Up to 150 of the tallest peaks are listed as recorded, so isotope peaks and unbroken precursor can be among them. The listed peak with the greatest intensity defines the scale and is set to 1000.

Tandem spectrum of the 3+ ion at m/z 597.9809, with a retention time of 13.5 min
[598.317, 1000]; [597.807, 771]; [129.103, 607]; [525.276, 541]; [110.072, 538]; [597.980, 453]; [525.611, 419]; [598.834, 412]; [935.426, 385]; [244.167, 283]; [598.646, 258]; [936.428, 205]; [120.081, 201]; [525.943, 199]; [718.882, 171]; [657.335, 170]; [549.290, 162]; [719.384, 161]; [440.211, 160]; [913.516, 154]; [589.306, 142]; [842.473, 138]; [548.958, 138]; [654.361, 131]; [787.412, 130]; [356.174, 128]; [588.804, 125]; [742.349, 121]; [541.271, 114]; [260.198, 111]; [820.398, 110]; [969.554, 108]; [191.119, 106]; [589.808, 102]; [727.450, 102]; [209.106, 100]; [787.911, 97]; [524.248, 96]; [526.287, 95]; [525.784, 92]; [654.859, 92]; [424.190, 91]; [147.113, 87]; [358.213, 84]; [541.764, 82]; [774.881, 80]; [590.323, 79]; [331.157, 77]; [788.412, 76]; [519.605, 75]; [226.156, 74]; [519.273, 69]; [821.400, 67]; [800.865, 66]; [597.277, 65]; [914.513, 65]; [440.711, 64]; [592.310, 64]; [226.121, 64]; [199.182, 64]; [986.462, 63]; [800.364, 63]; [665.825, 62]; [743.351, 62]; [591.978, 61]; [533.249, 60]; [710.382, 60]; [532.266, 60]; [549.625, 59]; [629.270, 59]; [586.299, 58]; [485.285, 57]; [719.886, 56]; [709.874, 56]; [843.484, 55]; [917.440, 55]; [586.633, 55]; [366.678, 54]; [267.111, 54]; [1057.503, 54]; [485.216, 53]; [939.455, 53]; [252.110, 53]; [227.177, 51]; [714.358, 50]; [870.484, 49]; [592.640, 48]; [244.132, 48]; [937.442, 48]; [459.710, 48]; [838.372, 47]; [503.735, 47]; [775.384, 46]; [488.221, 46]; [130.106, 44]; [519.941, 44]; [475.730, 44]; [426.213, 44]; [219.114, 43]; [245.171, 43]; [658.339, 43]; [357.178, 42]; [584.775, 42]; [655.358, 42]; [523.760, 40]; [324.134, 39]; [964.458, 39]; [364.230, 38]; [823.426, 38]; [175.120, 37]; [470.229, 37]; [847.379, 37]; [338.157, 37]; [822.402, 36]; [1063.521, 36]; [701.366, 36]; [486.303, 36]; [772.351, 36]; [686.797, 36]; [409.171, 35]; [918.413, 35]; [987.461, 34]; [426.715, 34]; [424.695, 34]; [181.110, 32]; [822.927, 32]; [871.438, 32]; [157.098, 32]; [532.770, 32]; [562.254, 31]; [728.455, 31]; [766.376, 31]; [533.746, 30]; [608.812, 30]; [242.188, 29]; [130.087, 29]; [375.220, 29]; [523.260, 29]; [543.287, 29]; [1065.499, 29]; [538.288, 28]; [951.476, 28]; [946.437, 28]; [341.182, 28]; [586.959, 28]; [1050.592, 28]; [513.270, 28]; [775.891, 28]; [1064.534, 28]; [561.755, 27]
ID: FAHESGIHADGALKNPK - almost certain, 99%
Mods: none
Chemical formula: C79H122N24O24
Monoisotopic mass: 1790.9064 Da
Bonds covered: 14 of 16
Measured neutral mass: 1790.921 Da
Order taken from the database: S5-G6, A12-L13
Peaks accounted for: 147.113 (y1), 244.167 (y2), 358.213 (y3), 486.303 (y4), 727.450 (y7), 364.230 (y7++), 842.473 (y8), 913.516 (y9), 654.361 (y13++), 718.882 (y14++), 787.412 (y15++), 525.276 (y15+++), 822.927 (y16++), 548.958 (y16+++), 219.114 (b2), 356.174 (b3), 485.216 (b4), 629.270 (b6), 742.349 (b7), 440.211 (b8++), 475.730 (b9++), 533.249 (b10++), 561.755 (b11++), 774.881 (b15++), 129.103 (y1-H2O), 130.087 (y1-NH3), 226.156 (y2-H2O), 341.182 (y3-NH3), 709.874 (y14-H2O++), 338.157 (b3-H2O), 766.376 (b15-NH3++), 191.119 (a2), 714.358 (a7), 591.978 (prec-H2O+++), 597.980 (prec+++), 324.134 (internal-HAD), 357.178 (internal-DGAL), 110.072 (imm(H)), 120.081 (imm(F)), 130.106 (y1-H2O iso1), 245.171 (y2 iso1), 440.711 (b8++ iso1), 525.611 (y15+++ iso1), 525.943 (y15+++ iso2), 533.746 (b10++ iso1), 549.290 (y16+++ iso1), 549.625 (y16+++ iso2), 562.254 (b11++ iso1), 592.310 (prec-H2O+++ iso1), 592.640 (prec-H2O+++ iso2), 654.859 (y13++ iso1), 655.358 (y13++ iso2), 710.382 (y14-H2O++ iso1), 719.384 (y14++ iso1), 719.886 (y14++ iso2), 728.455 (y7 iso1), 743.351 (b7 iso1), 775.384 (b15++ iso1), 775.891 (b15++ iso2), 787.911 (y15++ iso1), 788.412 (y15++ iso2), 823.426 (y16++ iso1), 843.484 (y8 iso1), 914.513 (y9 iso1)

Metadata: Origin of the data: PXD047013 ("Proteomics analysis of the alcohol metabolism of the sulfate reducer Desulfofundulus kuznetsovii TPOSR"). In terms of species, the sample is from Desulfofundulus sp. TPOSR. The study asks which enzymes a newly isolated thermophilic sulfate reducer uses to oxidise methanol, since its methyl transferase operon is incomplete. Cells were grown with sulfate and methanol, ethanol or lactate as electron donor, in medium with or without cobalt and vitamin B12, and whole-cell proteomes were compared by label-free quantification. The sample: strain: TPOSR (DSM 110707); genome: GCF_011393055.1; material: cells; treatment: methanol (20 mM) as electron donor; time: mid-exponential phase. Digestion of the proteins employed trypsin. The mass spectrometer used was Orbitrap Exploris 480, with HCD as the fragmentation method.